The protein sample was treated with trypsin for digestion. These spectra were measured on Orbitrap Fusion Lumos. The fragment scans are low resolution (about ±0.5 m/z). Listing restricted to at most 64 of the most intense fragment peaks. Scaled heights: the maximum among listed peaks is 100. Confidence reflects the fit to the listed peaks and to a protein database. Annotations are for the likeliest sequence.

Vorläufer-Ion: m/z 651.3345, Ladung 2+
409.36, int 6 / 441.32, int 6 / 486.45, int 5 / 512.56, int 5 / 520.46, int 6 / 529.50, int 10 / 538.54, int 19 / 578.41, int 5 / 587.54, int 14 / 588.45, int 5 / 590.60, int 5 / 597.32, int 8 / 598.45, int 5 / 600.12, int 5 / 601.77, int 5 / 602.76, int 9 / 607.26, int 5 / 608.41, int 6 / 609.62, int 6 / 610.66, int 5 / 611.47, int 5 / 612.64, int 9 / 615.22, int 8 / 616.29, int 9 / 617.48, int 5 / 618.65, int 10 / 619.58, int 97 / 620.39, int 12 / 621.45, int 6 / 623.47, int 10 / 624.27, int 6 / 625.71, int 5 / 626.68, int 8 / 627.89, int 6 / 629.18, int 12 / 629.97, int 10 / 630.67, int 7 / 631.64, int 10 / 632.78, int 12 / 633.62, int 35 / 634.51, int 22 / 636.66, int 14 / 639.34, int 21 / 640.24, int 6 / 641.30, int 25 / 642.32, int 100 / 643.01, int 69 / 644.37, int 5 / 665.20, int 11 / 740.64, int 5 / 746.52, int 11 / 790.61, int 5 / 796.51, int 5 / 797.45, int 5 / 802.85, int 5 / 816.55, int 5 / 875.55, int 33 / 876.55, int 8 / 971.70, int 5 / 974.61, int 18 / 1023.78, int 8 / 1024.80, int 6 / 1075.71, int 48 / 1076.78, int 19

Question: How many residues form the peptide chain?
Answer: 12 residues in total.

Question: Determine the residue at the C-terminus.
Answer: Lysine, written K.

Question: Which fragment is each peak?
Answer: 746.52 = y7+, 875.55 = y8+ +E, 974.61 = y9+ +V, 1075.71 = y10+ +T, 971.70 = b9+, 529.50 = y10-H2O++, 409.36 = b4-H2O+, 538.54 = b5-H2O+ or y10++, 642.32 = precursor-H2O++, 876.55 = y8+ isotope, 1076.78 = y10+ isotope

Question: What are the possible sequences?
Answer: ILTVEDNADSPK [0.95]